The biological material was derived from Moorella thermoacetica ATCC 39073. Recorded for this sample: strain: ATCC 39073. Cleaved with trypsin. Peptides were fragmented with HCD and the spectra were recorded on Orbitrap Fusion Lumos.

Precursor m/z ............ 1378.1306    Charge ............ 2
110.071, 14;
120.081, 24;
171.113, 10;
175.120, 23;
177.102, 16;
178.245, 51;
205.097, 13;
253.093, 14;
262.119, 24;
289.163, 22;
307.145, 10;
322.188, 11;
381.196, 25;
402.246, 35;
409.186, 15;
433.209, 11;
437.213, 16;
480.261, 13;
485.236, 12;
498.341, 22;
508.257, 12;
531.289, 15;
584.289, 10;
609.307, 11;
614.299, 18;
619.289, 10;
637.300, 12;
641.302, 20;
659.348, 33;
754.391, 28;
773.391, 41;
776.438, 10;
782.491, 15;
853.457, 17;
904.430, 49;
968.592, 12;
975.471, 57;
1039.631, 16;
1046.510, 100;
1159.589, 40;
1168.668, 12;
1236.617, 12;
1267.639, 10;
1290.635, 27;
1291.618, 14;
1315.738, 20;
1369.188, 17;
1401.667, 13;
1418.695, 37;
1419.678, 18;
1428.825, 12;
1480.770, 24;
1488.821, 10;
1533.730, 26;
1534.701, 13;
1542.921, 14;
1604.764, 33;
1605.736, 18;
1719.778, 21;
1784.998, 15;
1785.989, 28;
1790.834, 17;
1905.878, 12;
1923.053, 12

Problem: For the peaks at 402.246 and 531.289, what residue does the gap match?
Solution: That is a gap of 129.043, so it matches glutamate (E) (residue mass 129.043).

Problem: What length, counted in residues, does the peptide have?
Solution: 27 residues long.

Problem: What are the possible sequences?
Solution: GFGFVEVNDADADQMIAAMNGAELGGR
Assignment confidence: 99%
Alternatives: none in contention

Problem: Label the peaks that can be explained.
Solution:
175.120,y_1
289.163,y_3
402.246,y_4
531.289,y_5
659.348,y_7
773.391,y_8
904.430,y_9
975.471,y_10
1046.510,y_11
1159.589,y_12
1290.635,y_13
1418.695,y_14
1533.730,y_15
1604.764,y_16
1719.778,y_17
1790.834,y_18
205.097,b_2
262.119,b_3
409.186,b_4
508.257,b_5
637.300,b_6
1401.667,y_14-NH3
619.289,b_6-H2O
177.102,a_2
381.196,a_4
480.261,a_5
609.307,a_6
171.113,internal LG
433.209,internal GFVE
120.081,F immonium

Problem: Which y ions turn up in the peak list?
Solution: y1, y3, y4, y5, y7, y8, y9, y10, y11, y12, y13, y14, y15, y16, y17 and y18.

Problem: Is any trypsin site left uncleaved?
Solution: None were missed.

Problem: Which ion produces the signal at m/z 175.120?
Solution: The peak at m/z 175.120 is assigned to y_1, which represents the last residue (R), charge 1+.

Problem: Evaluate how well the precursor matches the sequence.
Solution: m/z (calc) = 1378.1262; error = +3.2 ppm.